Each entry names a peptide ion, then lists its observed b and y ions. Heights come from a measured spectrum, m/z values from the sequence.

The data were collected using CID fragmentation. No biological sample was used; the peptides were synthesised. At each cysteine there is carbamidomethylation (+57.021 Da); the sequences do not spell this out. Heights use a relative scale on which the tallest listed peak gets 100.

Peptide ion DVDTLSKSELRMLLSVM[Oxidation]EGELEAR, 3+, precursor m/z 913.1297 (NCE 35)
309.166 <1> [y5^2]
330.130 <4> [b3]
375.199 <3> [y3]
380.198 <1> [b7^2]
402.198 <1> [y7^2]
431.177 <13> [b4]
475.716 <2> [y8^2]
488.235 <11> [b9^2]
488.283 <11> [y4]
525.250 <2> [y9^2]
544.261 <10> [b5]
568.766 <2> [y10^2]
617.325 <6> [y5]
622.828 <7> [b11^2]
625.308 <3> [y11^2]
631.293 <9> [b6]
674.347 <33> [y6]
681.850 <3> [y12^2]
688.348 <3> [b12^2]
744.890 <14> [b13^2]
747.371 <2> [y13^2]
759.388 <5> [b7]
801.432 <22> [b14^2]
803.389 <67> [y7]
825.421 <13> [y14^2]
844.948 <8> [b15^2]
846.420 <12> [b8]
881.963 <87> [y15^2]
894.482 <27> [b16^2]
946.484 <19> [y16^2]
950.425 <28> [y8]
975.463 <17> [b9]
990.000 <76> [y17^2]
1032.521 <18> [b18^2]
1049.493 <10> [y9]
1054.048 <46> [y18^2]
1088.547 <10> [b10]
1097.564 <100> [y19^2]
1125.553 <27> [b20^2]
1136.525 <32> [y10]
1154.106 <34> [y20^2]
1182.095 <5> [b21^2]
1204.630 <14> [y21^2]
1244.648 <6> [b11]
1246.617 <24> [b22^2]
1249.609 <17> [y11]
1262.143 <30> [y22^2]
1282.135 <4> [b23^2]
1311.677 <2> [y23^2]
1362.693 <3> [y12]
1375.689 <2> [b12]
1488.773 <2> [b13]
1493.734 <3> [y13]
1601.857 <3> [b14]
1649.835 <1> [y14]
1688.889 <1> [b15]
1762.919 <1> [y15]
1787.957 <1> [b16]
1978.994 <1> [y17]

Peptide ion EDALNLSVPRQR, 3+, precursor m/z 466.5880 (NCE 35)
175.119 <1> [y1]
230.143 <1> [y3^2]
245.077 <1> [b2]
278.669 <17> [y4^2]
303.178 <1> [y2]
316.114 <1> [b3]
328.204 <40> [y5^2]
371.720 <58> [y6^2]
428.262 <100> [y7^2]
429.198 <41> [b4]
459.279 <1> [y3]
485.283 <95> [y8^2]
541.825 <24> [y9^2]
543.241 <1> [b5]
548.293 <1> [b10^2]
556.331 <1> [y4]
577.344 <19> [y10^2]
612.323 <1> [b11^2]
634.857 <3> [y11^2]
655.400 <1> [y5]
656.325 <1> [b6]
742.432 <1> [y6]
743.357 <1> [b7]
842.425 <1> [b8]

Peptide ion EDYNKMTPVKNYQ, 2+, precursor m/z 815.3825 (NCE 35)
245.077 <1> [b2]
310.140 <8> [y2]
374.703 <1> [y6^2]
391.163 <1> [b6^2]
408.140 <2> [b3]
424.183 <4> [y3]
425.227 <1> [y7^2]
490.213 <1> [b8^2]
522.183 <4> [b4]
552.278 <27> [y4]
611.816 <8> [y10^2]
650.278 <8> [b5]
651.346 <15> [y5]
660.816 <7> [b11^2]
693.348 <70> [y11^2]
742.348 <28> [b12^2]
748.399 <100> [y6]
750.861 <14> [y12^2]
781.319 <21> [b6]
849.446 <40> [y7]
882.366 <44> [b7]
979.419 <1> [b8]
980.487 <25> [y8]
1078.487 <16> [b9]
1108.582 <10> [y9]
1206.582 <22> [b10]
1222.625 <6> [y10]
1320.625 <6> [b11]
1385.688 <1> [y11]
1483.689 <5> [b12]

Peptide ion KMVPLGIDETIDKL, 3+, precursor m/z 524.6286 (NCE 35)
180.109 <1> [b3^2]
188.116 <1> [y3^2]
260.143 <2> [b2]
260.197 <2> [y2]
285.178 <1> [b5^2]
295.181 <1> [y5^2]
313.688 <1> [b6^2]
359.211 <6> [b3]
370.230 <5> [b7^2]
375.224 <3> [y3]
417.216 <3> [y7^2]
427.744 <2> [b8^2]
456.264 <1> [b4]
473.758 <3> [y8^2]
488.308 <4> [y4]
492.265 <6> [b9^2]
502.269 <5> [y9^2]
542.789 <2> [b10^2]
569.348 <1> [b5]
589.356 <3> [y5]
599.331 <4> [b11^2]
607.337 <7> [y11^2]
626.369 <4> [b6]
656.844 <7> [b12^2]
656.872 <7> [y12^2]
718.398 <2> [y6]
720.892 <100> [b13^2]
722.392 <90> [y13^2]
739.453 <3> [b7]
833.425 <3> [y7]
854.480 <1> [b8]
946.509 <1> [y8]
983.523 <1> [b9]
1003.531 <1> [y9]
1084.571 <1> [b10]
1197.655 <1> [b11]
1312.682 <1> [b12]
1312.736 <1> [y12]

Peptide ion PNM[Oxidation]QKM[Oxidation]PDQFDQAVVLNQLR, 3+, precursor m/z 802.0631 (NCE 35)
265.656 <1> [y4^2]
288.203 <4> [y2]
322.198 <1> [y5^2]
359.138 <4> [b3]
371.732 <1> [y6^2]
381.667 <1> [b6^2]
416.262 <6> [y3]
421.266 <1> [y7^2]
430.194 <1> [b7^2]
487.197 <14> [b4]
487.707 <14> [b8^2]
520.814 <1> [y9^2]
530.305 <44> [y4]
551.736 <4> [b9^2]
615.292 <13> [b5]
625.271 <6> [b10^2]
643.389 <67> [y5]
651.862 <6> [y11^2]
682.784 <31> [b11^2]
715.891 <7> [y12^2]
742.457 <100> [y6]
746.813 <15> [b12^2]
762.327 <22> [b6]
773.405 <8> [y13^2]
782.332 <33> [b13^2]
821.931 <16> [y14^2]
831.866 <25> [b14^2]
841.525 <72> [y7]
859.380 <1> [b7]
881.400 <25> [b15^2]
895.449 <8> [y15^2]
912.562 <37> [y8]
937.942 <20> [b16^2]
959.496 <4> [y16^2]
974.407 <10> [b8]
1023.525 <11> [y17^2]
1040.621 <32> [y9]
1058.993 <5> [b18^2]
1097.043 <11> [y18^2]
1102.466 <5> [b9]
1115.535 <7> [b19^2]
1154.065 <2> [y19^2]
1155.648 <16> [y10]
1249.534 <3> [b10]
1302.716 <8> [y11]
1364.561 <2> [b11]
1430.775 <4> [y12]
1492.620 <1> [b12]
1563.657 <1> [b13]
1642.855 <1> [y14]
1662.725 <1> [b14]
1789.890 <1> [y15]

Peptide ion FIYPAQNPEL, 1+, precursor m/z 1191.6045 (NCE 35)
358.197 <4> [y3]
472.240 <4> [y4]
521.276 <1> [b4]
592.313 <2> [b5]
600.299 <3> [y5]
671.336 <2> [y6]
720.372 <12> [b6]
768.389 <100> [y7]
834.414 <34> [b7]
931.452 <70> [y8]
931.467 <70> [b8]
1060.510 <10> [b9]